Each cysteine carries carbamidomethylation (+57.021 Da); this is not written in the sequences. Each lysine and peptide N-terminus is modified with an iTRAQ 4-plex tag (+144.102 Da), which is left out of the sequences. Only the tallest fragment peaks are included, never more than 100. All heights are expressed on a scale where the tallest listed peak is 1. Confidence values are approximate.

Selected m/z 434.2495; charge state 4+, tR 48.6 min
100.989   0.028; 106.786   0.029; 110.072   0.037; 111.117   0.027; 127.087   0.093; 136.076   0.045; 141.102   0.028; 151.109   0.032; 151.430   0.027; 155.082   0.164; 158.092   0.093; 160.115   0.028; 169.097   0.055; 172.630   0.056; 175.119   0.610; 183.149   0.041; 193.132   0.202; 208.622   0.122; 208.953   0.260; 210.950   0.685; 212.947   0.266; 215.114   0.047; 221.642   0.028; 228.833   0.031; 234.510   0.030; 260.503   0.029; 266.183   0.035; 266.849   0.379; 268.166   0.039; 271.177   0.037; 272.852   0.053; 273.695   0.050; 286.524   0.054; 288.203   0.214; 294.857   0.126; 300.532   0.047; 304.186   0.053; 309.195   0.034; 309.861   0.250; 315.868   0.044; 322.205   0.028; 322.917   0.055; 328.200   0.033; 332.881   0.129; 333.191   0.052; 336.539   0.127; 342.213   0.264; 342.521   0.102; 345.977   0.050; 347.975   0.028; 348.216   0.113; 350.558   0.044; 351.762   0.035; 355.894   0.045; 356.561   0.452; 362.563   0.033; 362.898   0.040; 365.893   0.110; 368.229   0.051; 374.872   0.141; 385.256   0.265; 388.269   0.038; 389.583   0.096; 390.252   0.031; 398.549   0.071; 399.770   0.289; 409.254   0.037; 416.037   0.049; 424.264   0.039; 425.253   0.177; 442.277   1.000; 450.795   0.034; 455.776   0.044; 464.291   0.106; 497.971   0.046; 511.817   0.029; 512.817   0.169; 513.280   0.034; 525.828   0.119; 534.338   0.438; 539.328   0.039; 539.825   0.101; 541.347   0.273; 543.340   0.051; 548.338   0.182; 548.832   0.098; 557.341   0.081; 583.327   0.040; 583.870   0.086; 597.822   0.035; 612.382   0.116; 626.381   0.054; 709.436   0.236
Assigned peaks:
y1	175.119
y2	288.203
y3	385.256
y3^2+	193.132
y4	442.277
y4^2+	221.642
y5	541.347
y5^2+	271.177
y1-NH3	158.092
y3-NH3	368.229
y4-H2O	424.264
y4-NH3	425.253
int GPI	268.166
Proposed peptide: VQDT(ph)PGKVVGPIR
ID confidence: 0.65
Lower-ranked matches: SQITNYRRQGPLR via the M+1 peak 0.20; none of these 0.15

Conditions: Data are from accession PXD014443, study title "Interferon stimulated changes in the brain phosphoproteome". organism=Mus musculus. Recorded for this sample: material: primary astrocytes; extract: singly phosphorylated peptides; fraction: 2. The enzyme used for digestion was trypsin. The experiment used Q Exactive as its mass spectrometer.